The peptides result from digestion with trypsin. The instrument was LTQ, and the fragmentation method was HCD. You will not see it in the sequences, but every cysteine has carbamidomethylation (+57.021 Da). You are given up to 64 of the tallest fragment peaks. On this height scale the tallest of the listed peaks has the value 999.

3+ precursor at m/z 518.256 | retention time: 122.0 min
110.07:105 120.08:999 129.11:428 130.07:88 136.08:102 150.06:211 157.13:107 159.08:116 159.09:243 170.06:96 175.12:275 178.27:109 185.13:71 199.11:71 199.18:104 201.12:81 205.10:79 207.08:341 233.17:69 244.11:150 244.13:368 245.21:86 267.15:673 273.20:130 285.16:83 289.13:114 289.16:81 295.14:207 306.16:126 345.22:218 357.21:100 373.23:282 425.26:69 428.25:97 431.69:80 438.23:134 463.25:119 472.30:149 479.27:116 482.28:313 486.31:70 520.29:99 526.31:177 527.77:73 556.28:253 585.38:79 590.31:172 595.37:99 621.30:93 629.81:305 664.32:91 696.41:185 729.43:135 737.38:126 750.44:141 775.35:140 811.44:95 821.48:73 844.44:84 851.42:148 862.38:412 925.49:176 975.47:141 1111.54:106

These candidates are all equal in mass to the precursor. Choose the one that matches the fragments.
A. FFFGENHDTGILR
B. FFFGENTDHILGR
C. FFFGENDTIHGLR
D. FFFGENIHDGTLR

FFFGENDTIHGLR, option C.

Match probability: 99%
Peaks accounted for:
- imm. H, 110.07
- imm. F, 120.08
- y1+, 175.12
- a2+, 267.15
- b2+, 295.14
- y3+, 345.22
- y8++, 463.25
- y4+, 482.28
- y9++, 527.77
- y10++, 556.28
- y5+, 595.37
- y11-NH3++, 621.30
- y11++, 629.81
- y6+, 696.41
- y7+, 811.44
- y8+, 925.49
- y10+, 1111.54